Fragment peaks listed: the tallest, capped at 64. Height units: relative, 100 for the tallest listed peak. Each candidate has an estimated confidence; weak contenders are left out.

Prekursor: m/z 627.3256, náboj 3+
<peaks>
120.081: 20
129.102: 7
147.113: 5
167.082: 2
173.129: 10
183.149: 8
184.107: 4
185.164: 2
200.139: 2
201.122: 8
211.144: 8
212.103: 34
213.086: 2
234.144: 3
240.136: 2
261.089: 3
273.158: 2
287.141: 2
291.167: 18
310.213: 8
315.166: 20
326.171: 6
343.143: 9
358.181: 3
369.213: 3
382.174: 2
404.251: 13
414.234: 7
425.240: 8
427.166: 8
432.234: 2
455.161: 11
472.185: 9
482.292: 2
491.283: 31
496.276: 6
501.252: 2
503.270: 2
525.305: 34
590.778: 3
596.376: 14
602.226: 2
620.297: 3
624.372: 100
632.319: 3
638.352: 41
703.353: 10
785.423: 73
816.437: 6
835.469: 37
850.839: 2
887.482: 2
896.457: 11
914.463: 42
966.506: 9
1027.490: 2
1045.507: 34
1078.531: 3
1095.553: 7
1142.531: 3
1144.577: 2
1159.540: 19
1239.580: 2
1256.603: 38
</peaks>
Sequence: KADPLVPNMEFFSIGSK
Estimated probability: 0.99
Alternative assignments: none
Chemical formula: C86H134N20O25S
Calculated monoisotopic mass: 1878.9550 Da
Protein: Centromere protein I-like (LOC113493137, A0A7E5VES4)
Location: 250-266
Taxon: Trichoplusia ni
Residues whose order the peaks leave open: K1-A2, P4-L5
Identified fragments:
immonium F: 120.081
y1-H2O: 129.102
y1: 147.113
int(SI-CO): 173.129
int(PL-CO): 183.149
int(PN-CO): 184.107
b2: 200.139
int(SI): 201.122
int(PL): 211.144
int(PN): 212.103
int(DP): 213.086
y2: 234.144
int(ME): 261.089
y3-H2O: 273.158
y3: 291.167
int(PLV): 310.213
b3: 315.166
int(DPL): 326.171
int(PNM): 343.143
int(FFS): 382.174
y4: 404.251
int(DPLV): 425.240
int(PNME): 472.185
y5: 491.283
b5: 525.305
a6: 596.376
b6: 624.372
y6: 638.352
y7: 785.423
b8: 835.469
y8-H2O: 896.457
y8: 914.463
b9: 966.506
y9-H2O: 1027.490
y9: 1045.507
b10-NH3: 1078.531
b10: 1095.553
y10-NH3: 1142.531
y10: 1159.540
y11-NH3: 1239.580
y11: 1256.603

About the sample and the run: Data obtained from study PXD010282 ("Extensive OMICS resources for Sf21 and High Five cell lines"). The study's record names Spodoptera frugiperda and Trichoplusia ni. Experimental condition: strain: High Five; material: cells; extract: tryptic peptides, high pH reversed-phase prefractionated; method: MaxQuant Andromeda peak list, HCD FTMS. Digest: trypsin. Where isotope peaks gave a fragment's charge, it was converted to its singly charged m/z.